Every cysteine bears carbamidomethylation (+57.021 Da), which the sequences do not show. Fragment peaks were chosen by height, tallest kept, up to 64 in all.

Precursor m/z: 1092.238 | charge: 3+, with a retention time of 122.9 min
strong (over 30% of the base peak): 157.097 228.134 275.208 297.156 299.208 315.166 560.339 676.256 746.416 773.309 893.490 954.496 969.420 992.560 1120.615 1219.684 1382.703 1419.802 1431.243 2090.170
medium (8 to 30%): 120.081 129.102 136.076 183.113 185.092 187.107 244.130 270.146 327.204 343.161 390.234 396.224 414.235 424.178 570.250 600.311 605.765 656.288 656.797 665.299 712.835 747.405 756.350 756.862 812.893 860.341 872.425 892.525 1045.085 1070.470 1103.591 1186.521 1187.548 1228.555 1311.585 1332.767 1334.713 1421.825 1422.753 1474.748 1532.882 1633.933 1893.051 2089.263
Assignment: VGAVSPPGGDFSDPVTSATLSIVQVFWGLDKK - 0.99
Modifications: none
Share of listed intensity explained: 58%
Bond coverage: 19 of 31
Specificity: one end was not made by the enzyme
Order not fixed by the main ion series: V1-G2, P7-D13, P14-V15, T16-A18, G28-L29
Ion assignments:
* 120.081 = F immonium
* 129.102 = a2
* 157.097 = b2
* 185.092 = internal SP
* 187.107 = y3-17^2
* 228.134 = b3
* 244.130 = internal DK
* 275.208 = y2
* 299.208 = a4
* 315.166 = internal GAVS
* 327.204 = b4
* 390.234 = y3
* 396.224 = b5-18
* 414.235 = b5
* 560.339 = y5
* 746.416 = y6
* 893.490 = y7
* 992.560 = y8
* 1045.085 = y19^2
* 1103.591 = y9-17
* 1120.615 = y9
* 1219.684 = y10
* 1332.767 = y11
* 1382.703 = y26^2
* 1419.802 = y12
* 1431.243 = y27^2
* 1474.748 = y28^2
* 1532.882 = y13
* 1633.933 = y14
* 1893.051 = y17

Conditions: The proteins underwent trypsin digestion. Spectrometer: Q Exactive HF.